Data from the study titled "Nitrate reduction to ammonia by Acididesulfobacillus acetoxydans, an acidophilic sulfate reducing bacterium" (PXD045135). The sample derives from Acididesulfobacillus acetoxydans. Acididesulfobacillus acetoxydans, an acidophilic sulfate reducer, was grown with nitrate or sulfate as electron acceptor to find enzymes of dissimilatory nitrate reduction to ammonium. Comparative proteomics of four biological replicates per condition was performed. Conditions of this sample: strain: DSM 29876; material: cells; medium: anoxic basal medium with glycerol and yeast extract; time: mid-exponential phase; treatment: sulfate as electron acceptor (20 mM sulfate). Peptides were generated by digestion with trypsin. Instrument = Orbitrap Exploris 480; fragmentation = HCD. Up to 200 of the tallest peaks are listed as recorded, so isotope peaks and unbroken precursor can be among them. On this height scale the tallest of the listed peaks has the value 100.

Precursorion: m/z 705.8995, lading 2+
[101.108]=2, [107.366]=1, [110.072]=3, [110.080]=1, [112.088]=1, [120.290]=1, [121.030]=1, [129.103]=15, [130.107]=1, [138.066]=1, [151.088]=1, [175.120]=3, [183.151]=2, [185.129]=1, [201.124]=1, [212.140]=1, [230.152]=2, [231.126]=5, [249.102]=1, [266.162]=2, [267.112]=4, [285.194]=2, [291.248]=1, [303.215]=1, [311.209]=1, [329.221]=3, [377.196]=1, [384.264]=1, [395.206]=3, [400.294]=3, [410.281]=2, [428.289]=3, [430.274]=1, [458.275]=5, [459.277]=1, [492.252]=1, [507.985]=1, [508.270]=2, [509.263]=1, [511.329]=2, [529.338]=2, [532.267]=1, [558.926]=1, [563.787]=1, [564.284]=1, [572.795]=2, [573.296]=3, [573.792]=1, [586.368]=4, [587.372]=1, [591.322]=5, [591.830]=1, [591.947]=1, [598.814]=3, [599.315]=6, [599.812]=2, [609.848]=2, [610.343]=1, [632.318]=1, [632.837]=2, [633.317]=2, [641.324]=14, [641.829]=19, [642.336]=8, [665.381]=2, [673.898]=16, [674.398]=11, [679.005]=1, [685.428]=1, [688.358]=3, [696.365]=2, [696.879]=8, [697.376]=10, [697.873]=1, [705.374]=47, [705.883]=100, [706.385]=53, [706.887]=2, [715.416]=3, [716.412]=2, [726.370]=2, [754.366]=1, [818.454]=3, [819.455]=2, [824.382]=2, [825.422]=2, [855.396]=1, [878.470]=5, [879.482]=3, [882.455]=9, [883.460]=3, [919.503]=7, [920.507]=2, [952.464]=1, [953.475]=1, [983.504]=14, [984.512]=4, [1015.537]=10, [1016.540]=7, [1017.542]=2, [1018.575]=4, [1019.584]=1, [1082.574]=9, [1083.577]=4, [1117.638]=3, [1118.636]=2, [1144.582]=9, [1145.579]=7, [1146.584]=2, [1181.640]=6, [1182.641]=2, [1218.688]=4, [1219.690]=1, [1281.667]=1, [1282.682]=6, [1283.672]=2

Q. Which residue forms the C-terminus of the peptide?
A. K, lysine.

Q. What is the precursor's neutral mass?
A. The m/z less the proton mass (1.00728), all multiplied by 2, is 1409.784 Da.

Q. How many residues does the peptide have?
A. It contains 12 residues.

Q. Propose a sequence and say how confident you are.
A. KTVVTGVEM[Oxidation]FRK 0.99

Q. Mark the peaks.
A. precursor-CH4SO^2+ = 673.898, y1-H2O = 129.103, y8 = 983.504, precursor-CH4SO^2+ isotope = 674.398, precursor-NH3^2+ = 697.376, y9 = 1082.574, y7 = 882.455, precursor-H2O^2+ = 696.879, y8-CH4SO = 919.503, y10 = 1181.640, y11 = 1282.682, y10^2+ = 591.322, b6 = 586.368, y9-CH4SO = 1018.575, y8 isotope = 984.512, y9 isotope = 1083.577, y11-CH4SO = 1218.688, y7-CH4SO = 818.454, b4 = 428.289, y10-CH4SO = 1117.638, y7 isotope = 883.460, b3 = 329.221, a4 = 400.294, b2 = 230.152, b11^2+ = 632.837, a1 = 101.108, y5 = 726.370, b5 = 529.338, y6 = 825.422, y10-CH4SO isotope = 1118.636, b4-H2O = 410.281, y10 isotope = 1182.641, y8-CH4SO isotope = 920.507, b5-H2O = 511.329, y7-CH4SO isotope = 819.455, b6 isotope = 587.372, y11-CH4SO isotope = 1219.690, precursor-NH3^2+ isotope = 697.873, b7 = 685.428, imm. R-NH3 = 112.088, b3-H2O = 311.209, y9-CH4SO isotope = 1019.584, b2-H2O = 212.140, y2 = 303.215, y1-H2O isotope = 130.107, y8^2+ = 492.252
Further peaks fit a co-eluting peptide: KHEHYEKPSVR, charge 2, m/z 705.37; its peaks: y1 = 175.120, b2 = 266.162, b3 = 395.206, y4 = 458.275, b4 = 532.267, y6 = 715.416, b7 = 952.464, y8 = 1015.537, y9 = 1144.582